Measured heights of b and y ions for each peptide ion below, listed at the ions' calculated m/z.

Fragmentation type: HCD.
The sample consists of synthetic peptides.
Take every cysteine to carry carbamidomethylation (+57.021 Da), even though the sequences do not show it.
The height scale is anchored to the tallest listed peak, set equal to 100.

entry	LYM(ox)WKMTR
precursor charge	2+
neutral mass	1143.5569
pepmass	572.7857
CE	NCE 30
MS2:
175.119	23 = y1
276.167	15 = y2
277.155	49 = b2
407.207	34 = y3
424.190	39 = b3
434.712	92 = y6++
435.206	32 = b6++
516.244	100 = y7++
535.302	52 = y4
721.381	95 = y5
868.417	64 = y6
869.405	31 = b6
1031.480	6 = y7

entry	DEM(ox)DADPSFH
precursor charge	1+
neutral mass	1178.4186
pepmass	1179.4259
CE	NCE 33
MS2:
156.077	36 = y1
245.077	2 = b2
303.145	20 = y2
390.177	7 = y3
392.112	4 = b3
487.230	100 = y4
507.139	5 = b4
578.176	5 = b5
602.257	6 = y5
673.294	6 = y6
693.203	5 = b6
788.321	2 = y7
877.288	2 = b8

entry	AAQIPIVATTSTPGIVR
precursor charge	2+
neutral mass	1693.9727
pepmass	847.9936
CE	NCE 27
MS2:
143.081	3 = b2
175.119	4 = y1
271.140	69 = b3
274.187	3 = y2
384.224	20 = b4
481.277	2 = b5
541.346	9 = y5
594.361	1 = b6
642.393	5 = y6
656.385	23 = y13++
693.429	4 = b7
712.927	3 = y14++
729.425	8 = y7
764.466	2 = b8
776.956	1 = y15++
830.473	8 = y8
865.514	1 = b9
931.521	15 = y9
1002.558	21 = y10
1101.626	12 = y11
1214.710	4 = y12
1311.763	100 = y13
1424.847	4 = y14

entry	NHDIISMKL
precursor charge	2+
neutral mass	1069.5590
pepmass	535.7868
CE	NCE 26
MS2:
132.102	20 = y1
252.109	100 = b2
260.197	74 = y2
340.672	4 = b6++
367.136	41 = b3
391.237	15 = y3
470.239	19 = b8++
478.269	30 = y4
478.765	55 = y8++
480.220	56 = b4
591.353	26 = y5
593.304	55 = b5
680.336	57 = b6
704.438	25 = y6
811.377	68 = b7
819.464	99 = y7
939.472	9 = b8

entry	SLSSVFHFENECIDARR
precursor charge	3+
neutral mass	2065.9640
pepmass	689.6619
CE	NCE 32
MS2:
175.119	14 = y1
201.123	60 = b2
201.632	7 = y3++
288.155	5 = b3
375.187	1 = b4
395.703	2 = y6++
402.257	11 = y3
474.256	2 = b5
517.246	2 = y8++
581.767	8 = y9++
655.301	29 = y10++
723.831	45 = y11++
797.365	71 = y12++
846.899	18 = y13++
890.415	28 = y14++
933.931	100 = y15++

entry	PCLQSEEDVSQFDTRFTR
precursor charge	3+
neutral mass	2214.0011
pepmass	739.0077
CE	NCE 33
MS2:
175.119	14 = y1
258.091	89 = b2
276.167	2 = y2
340.696	26 = y5++
371.175	24 = b3
398.209	1 = y6++
423.235	6 = y3
499.233	12 = b4
535.773	1 = y8++
579.289	8 = y9++
586.265	1 = b5
628.823	58 = y10++
680.384	29 = y5
686.336	17 = y11++
750.857	24 = y12++
795.411	2 = y6
815.379	22 = y13++
844.351	1 = b7
858.895	85 = y14++
922.924	51 = y15++
942.479	1 = y7
959.378	6 = b8
979.466	100 = y16++
1059.481	54 = y17++
1157.570	2 = y9
1256.638	2 = y10

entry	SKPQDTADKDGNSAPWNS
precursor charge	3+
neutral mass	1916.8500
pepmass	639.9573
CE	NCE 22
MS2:
106.050	3 = y1
216.134	24 = b2
220.093	21 = y2
313.187	1 = b3
406.172	2 = y3
441.246	1 = b4
503.225	32 = y4
543.757	2 = b10++
556.273	4 = b5
572.267	1 = b11++
574.262	3 = y5
629.289	6 = b12++
657.320	2 = b6
661.294	1 = y6
672.805	8 = b13++
681.800	3 = y13++
708.323	100 = b14++
728.357	3 = b7
756.850	17 = b15++
832.358	2 = y8
843.384	20 = b8
849.890	60 = b16++
851.869	2 = y16++
906.911	14 = b17++
915.916	1 = y17++
971.479	1 = b9
1075.480	1 = y10
1086.506	1 = b10
1415.640	2 = b14

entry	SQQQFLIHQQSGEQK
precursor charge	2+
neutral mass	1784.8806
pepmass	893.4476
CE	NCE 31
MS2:
147.113	9 = y1
216.098	37 = b2
275.171	18 = y2
344.156	19 = b3
461.235	13 = y4
472.215	17 = b4
548.267	19 = y5
619.283	14 = b5
676.326	13 = y6
732.367	23 = b6
785.902	12 = y13++
804.385	26 = y7
941.444	100 = y8
982.510	12 = b8
1054.528	43 = y9
1167.612	29 = y10
1238.628	8 = b10
1314.680	30 = y11
1442.739	14 = y12

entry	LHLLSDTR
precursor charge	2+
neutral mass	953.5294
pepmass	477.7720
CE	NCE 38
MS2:
175.119	90 = y1
251.150	100 = b2
276.167	73 = y2
364.234	18 = b3
591.310	33 = y5
704.394	47 = y6

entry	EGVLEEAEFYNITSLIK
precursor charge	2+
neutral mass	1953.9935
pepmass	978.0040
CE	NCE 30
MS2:
147.113	23 = y1
187.071	36 = b2
260.197	15 = y2
286.140	93 = b3
399.224	27 = b4
460.313	29 = y4
528.266	16 = b5
561.361	58 = y5
657.309	20 = b6
788.488	35 = y7
951.551	74 = y8
1098.619	90 = y9
1227.662	63 = y10
1298.699	100 = y11
1427.742	73 = y12
1556.784	65 = y13
1669.868	19 = y14

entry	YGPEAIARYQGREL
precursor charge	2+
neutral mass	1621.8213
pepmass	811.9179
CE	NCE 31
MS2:
474.267	24 = y4
518.225	17 = b5
588.828	100 = y10++
681.849	83 = b12++
701.875	18 = y12++
730.386	19 = y13++
746.371	58 = b13++
765.389	39 = y6
1149.569	15 = b10

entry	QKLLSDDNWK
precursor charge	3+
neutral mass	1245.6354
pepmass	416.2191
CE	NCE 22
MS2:
147.113	16 = y1
224.121	2 = y3++
242.168	3 = b4++
257.161	3 = b2
281.635	5 = y4++
285.684	2 = b5++
333.192	17 = y2
339.148	14 = y5++
343.198	4 = b6++
370.245	11 = b3
382.664	34 = y6++
400.711	2 = b7++
439.206	3 = y7++
447.235	37 = y3
483.329	8 = b4
495.748	2 = y8++
550.772	4 = b9++
559.796	25 = y9++
562.262	76 = y4
570.361	2 = b5
677.289	89 = y5
685.388	2 = b6
764.321	100 = y6
877.405	19 = y7
914.458	2 = b8
990.489	11 = y8

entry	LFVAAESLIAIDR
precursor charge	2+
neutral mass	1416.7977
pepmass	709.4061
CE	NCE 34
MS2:
175.119	24 = y1
261.160	100 = b2
290.146	8 = y2
360.228	22 = b3
403.230	9 = y3
431.265	5 = b4
474.267	19 = y4
502.302	2 = b5
587.351	16 = y5
631.345	1 = b6
700.435	9 = y6
718.377	1 = b7
787.467	23 = y7
831.461	1 = b8
916.510	22 = y8
944.545	1 = b9
987.547	31 = y9
1058.584	44 = y10
1157.652	23 = y11
1304.721	2 = y12

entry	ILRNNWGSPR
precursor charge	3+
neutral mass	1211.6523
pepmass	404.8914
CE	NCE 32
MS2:
175.119	26 = y1
272.172	19 = y2
359.204	16 = y3
383.277	4 = b3
416.225	100 = y4
493.749	36 = y8++
497.319	8 = b4
550.291	79 = y9++
602.305	10 = y5
611.362	45 = b5
716.347	3 = y6
830.390	8 = y7